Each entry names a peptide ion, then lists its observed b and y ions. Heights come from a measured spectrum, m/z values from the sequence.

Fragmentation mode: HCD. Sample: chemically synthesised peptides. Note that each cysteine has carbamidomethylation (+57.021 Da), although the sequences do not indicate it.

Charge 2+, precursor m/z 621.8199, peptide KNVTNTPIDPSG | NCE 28
163.071 4 y2+
243.145 1 b2+
260.124 100 y3+
329.680 1 b6++
342.214 5 b3+
375.151 24 y4+
378.206 2 b7++
434.748 1 b8++
443.261 4 b4+
492.261 5 b9++
540.788 4 b10++
557.304 4 b5+
584.304 1 b11++
585.288 21 y6+
658.352 24 b6+
686.336 4 y7+
755.405 1 b7+
800.378 1 y8+
868.489 21 b8+
901.426 1 y9+
983.516 69 b9+

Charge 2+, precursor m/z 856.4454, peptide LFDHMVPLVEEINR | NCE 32
175.119 5 y1+
261.160 2 b2+
289.162 2 y2+
376.187 1 b3+
402.246 4 y3+
513.246 16 b4+
531.289 5 y4+
644.286 29 b5+
660.331 5 y5+
668.856 5 y11++
726.369 3 y12++
743.354 23 b6+
759.400 4 y6+
799.903 1 y13++
872.484 3 y7+
953.491 2 b8+
969.536 100 y8+
1052.560 1 b9+
1068.605 32 y9+
1199.645 20 y10+
1310.645 1 b11+
1336.704 2 y11+
1451.731 2 y12+

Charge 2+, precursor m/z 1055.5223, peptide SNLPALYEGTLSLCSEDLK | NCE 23
147.113 2 y1+
202.082 12 b2+
260.197 5 y2+
315.166 10 b3+
375.224 3 y3+
412.219 2 b4+
483.256 7 b5+
504.266 2 y4+
591.298 6 y5+
596.340 21 b6+
751.329 10 y6+
759.404 14 b7+
814.398 1 y14++
864.413 7 y7+
888.446 11 b8+
898.443 100 y16++
945.468 3 b9+
951.445 24 y8+
954.985 19 y17++
1046.515 20 b10+
1064.529 7 y9+
1159.599 6 b11+
1165.577 5 y10+
1222.598 19 y11+
1246.631 3 b12+
1351.641 17 y12+
1359.715 1 b13+
1514.704 16 y13+
1519.746 1 b14+
1627.788 3 y14+
1698.825 1 y15+
1795.878 4 y16+
1850.848 1 b17+

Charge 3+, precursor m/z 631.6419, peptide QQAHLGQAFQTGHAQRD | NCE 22
257.124 1 b2+
313.654 1 y5++
392.688 1 y7++
418.204 1 y3+
456.718 1 y8++
489.242 1 y4+
530.252 1 y9++
555.278 1 b10++
565.771 1 y10++
578.305 1 b5+
626.300 100 y5+
658.311 3 y12++
683.322 2 y6+
714.853 2 y13++
783.382 2 y14++
784.370 3 y7+
818.901 4 y15++
912.428 1 y8+

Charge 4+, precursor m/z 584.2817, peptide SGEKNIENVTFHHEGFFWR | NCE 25
145.061 6 b2+
175.119 3 y1+
254.637 1 y3++
274.103 2 b3+
315.166 2 b6++
361.198 3 y2+
379.688 15 b7++
402.198 2 b4+
421.533 1 y9+++
436.709 19 b8++
455.216 8 y10+++
486.243 5 b9++
488.239 7 y11+++
489.733 6 y7++
508.267 4 y3+
516.241 15 b5+
526.253 10 y12+++
536.767 4 b10++
541.590 2 b14+++
558.262 15 y8++
560.597 1 b15+++
569.267 6 y13+++
606.962 2 y14+++
629.325 28 b6+
631.796 20 y9++
655.335 2 y4+
682.320 100 y10++
687.674 6 y16+++
712.357 6 y5+
730.689 15 y17+++
731.854 28 y11++
747.360 2 b13++
749.696 10 y18+++
758.368 15 b7+
788.876 60 y12++
841.399 4 y6+
853.397 6 y13++
872.411 20 b8+
978.458 5 y7+

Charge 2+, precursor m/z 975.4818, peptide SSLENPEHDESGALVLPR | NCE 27
272.172 31 y2+
385.256 34 y3+
417.198 7 b4+
531.241 12 b5+
597.317 19 y11++
710.365 100 y13++
757.336 7 b7+
767.386 77 y14++
812.499 9 y8+
831.908 34 y15++
888.450 23 y16++
894.395 22 b8+
1056.568 35 y10+
1193.627 35 y11+
1419.723 75 y13+
1565.708 20 b15+
1678.792 10 b16+

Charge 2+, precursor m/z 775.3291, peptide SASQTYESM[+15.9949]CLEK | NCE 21
147.113 24 y1+
159.076 13 b2+
276.155 18 y2+
374.167 17 b4+
475.215 39 b5+
549.270 15 y4+
638.278 12 b6+
652.779 15 y10++
696.294 72 y11++
696.305 72 y5+
767.321 100 b7+
783.338 41 y6+
912.380 49 y7+
1075.443 54 y8+
1176.491 60 y9+

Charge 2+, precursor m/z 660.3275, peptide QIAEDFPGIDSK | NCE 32
147.113 8 y1+
234.145 25 y2+
242.150 14 b2+
308.669 3 y6++
313.187 4 b3+
349.172 22 y3+
382.203 1 y7++
442.230 1 b4+
462.256 5 y4+
519.277 11 y5+
616.330 100 y6+
704.325 1 b6+
763.398 35 y7+
878.425 23 y8+
1007.468 13 y9+
1078.505 41 y10+
1191.589 2 y11+

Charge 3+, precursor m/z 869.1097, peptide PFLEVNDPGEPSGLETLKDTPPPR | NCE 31
175.119 4 y1+
245.128 39 b2+
272.172 2 y2+
358.213 19 b3+
369.224 5 y3+
405.727 3 y7++
466.277 22 y4+
487.255 33 b4+
512.793 2 y9++
567.325 24 y5+
577.314 2 y10++
586.324 10 b5+
662.367 2 y12++
682.352 12 y6+
700.366 4 b6+
705.883 1 y13++
754.409 45 y14++
810.447 12 y7+
815.393 16 b7+
818.931 4 y15++
847.441 7 y16++
895.968 100 y17++
923.531 5 y8+
953.481 9 y18++
969.468 1 b9+
1010.503 19 y19++
1024.579 7 y9+
1060.037 10 y20++
1098.510 6 b10+
1124.558 6 y21++
1153.621 7 y10+
1181.100 5 y22++
1266.705 2 y11+
1323.727 3 y12+
1507.812 18 y14+
1790.928 1 y17+